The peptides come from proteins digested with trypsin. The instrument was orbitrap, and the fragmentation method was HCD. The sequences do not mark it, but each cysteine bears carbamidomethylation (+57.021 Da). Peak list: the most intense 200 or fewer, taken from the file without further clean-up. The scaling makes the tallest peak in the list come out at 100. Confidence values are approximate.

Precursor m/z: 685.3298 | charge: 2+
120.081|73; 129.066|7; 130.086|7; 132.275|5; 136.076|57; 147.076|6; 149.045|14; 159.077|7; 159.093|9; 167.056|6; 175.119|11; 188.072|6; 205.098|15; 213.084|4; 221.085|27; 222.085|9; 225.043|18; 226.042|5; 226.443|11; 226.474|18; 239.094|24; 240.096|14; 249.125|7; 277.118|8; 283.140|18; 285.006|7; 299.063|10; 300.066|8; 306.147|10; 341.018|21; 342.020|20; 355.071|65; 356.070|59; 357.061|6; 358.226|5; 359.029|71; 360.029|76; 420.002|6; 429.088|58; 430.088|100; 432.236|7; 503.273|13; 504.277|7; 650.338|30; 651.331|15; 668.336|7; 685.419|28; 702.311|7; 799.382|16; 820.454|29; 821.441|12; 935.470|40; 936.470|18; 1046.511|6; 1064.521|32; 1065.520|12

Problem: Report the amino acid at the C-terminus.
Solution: R, that is, arginine.

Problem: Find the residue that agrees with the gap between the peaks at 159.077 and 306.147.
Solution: Gap of 147.070 observed, consistent with residue mass 147.068 for phenylalanine (F).

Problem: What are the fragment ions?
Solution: 175.119: y1+, 432.236: y3+, 503.273: y4+, 650.338: y5+, 820.454: y7+, 935.470: y8+, 1064.521: y9+, 159.077: b2+, 306.147: b3+, 1046.511: y9-H2O+, 702.311: b7-H2O+, 120.081: immonium F, 159.093: immonium W, 504.277: y4+ 13C, 936.470: y8+ 13C, 1065.520: y9+ 13C

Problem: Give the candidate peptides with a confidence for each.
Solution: TGFEDGLFAAWR (99%)

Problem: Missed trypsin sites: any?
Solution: There are none.

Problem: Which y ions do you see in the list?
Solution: y1, y3, y4, y5, y7, y8 and y9.

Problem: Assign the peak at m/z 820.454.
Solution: m/z 820.454 corresponds to y7+, i.e. the last 7 residues (GLFAAWR), charge 1+.

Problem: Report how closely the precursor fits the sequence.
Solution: Taking 685.3304 as the calculated m/z, the error equals -0.9 ppm.